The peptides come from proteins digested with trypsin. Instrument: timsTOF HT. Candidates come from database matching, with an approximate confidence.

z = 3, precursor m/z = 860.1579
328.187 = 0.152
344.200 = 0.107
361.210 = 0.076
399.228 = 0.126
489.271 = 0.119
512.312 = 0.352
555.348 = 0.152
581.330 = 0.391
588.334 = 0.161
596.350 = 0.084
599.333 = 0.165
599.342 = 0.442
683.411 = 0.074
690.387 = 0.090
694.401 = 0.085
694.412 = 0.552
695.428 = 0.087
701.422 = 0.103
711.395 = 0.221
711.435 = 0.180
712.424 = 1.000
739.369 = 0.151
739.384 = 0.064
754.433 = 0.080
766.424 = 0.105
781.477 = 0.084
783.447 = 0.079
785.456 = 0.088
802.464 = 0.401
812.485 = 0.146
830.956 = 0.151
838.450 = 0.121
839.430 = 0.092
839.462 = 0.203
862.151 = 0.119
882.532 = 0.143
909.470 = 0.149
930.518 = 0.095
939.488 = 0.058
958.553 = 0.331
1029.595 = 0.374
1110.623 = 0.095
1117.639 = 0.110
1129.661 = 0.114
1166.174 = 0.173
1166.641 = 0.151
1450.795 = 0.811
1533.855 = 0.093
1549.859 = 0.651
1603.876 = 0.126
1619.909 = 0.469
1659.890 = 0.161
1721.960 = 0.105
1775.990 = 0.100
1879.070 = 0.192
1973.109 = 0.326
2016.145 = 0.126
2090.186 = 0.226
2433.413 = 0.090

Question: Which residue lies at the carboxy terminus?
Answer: Glutamine [Q].

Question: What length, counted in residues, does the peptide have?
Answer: A total of 26 residues.

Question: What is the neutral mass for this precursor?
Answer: That works out to 2577.452 Da: (m/z − 1.00728) × 3.

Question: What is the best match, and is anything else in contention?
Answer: IVN[Deamidated]AISLPAQSAGNLVAGVTIVQLTQ - very likely, 95%

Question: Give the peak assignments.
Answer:
b3 328.187
y3 361.210
b4 399.228
y4 489.271
b5 512.312
b6-H2O 581.330
y5 588.334
b6 599.342
y6-H2O 683.411
b7-H2O 694.412
y6 701.422
b7 712.424
y7 802.464
y9 958.553
y10 1029.595
b12 1166.641
b15 1450.795
b16 1549.859
b17-NH3 1603.876
b18-H2O 1659.890
b21-H2O 1973.109
b22 2090.186

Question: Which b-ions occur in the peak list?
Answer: b3, b4, b5, b6, b7, b12, b15, b16 and b22.

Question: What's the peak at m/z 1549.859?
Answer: m/z 1549.859: b16, the first 16 residues (IVNAISLPAQSAGNLV), charge 1+.

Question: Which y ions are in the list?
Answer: y3, y4, y5, y6, y7, y9 and y10.

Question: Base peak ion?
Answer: It is b7 at m/z 712.424: the first 7 residues (IVNAISL), charge 1+.